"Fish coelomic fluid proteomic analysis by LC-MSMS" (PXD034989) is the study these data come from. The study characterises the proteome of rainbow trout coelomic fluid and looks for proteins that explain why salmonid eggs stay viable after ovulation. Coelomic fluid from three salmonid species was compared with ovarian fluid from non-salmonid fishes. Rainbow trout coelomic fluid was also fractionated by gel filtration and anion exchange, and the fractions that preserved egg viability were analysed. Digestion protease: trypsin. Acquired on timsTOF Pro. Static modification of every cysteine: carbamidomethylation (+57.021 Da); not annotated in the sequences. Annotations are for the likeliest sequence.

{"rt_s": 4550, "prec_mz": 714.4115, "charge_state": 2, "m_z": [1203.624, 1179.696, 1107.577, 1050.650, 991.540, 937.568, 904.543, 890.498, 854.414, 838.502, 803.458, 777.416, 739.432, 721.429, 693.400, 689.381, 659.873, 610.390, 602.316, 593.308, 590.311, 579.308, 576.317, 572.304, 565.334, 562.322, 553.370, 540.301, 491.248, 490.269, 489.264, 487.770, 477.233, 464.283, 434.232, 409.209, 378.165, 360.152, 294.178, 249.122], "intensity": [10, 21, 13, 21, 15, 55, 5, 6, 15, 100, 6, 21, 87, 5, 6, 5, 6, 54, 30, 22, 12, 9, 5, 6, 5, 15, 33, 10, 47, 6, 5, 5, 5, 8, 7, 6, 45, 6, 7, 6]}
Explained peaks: 249.122 [b2]; 294.178 [PPV internal]; 360.152 [b3-H2O]; 378.165 [b3]; 491.248 [b4]; 553.370 [y5]; 562.322 [a5]; 572.304 [b5-H2O]; 590.311 [b5]; 610.390 [y6]; 689.381 [b6]; 721.429 [y7-H2O]; 739.432 [y7]; 838.502 [y8]; 937.568 [y9]; 1050.650 [y10]; 1179.696 [y11]
Best hit: TFELVVEGPPVIK, 99%
Modified residues: none | Monoisotopic mass: 1426.8072 Da | Precursor error: +0.9 ppm | Explained intensity: 70% | Bonds covered: 7 of 12 | Measured neutral mass: 1426.808 Da
Probably co-isolated: IIPDTLTTWELK/2 at m/z 715.40, with 540.301 [b5]; 777.416 [y6]; 890.498 [y7]; 991.540 [y8]; 1203.624 [y10]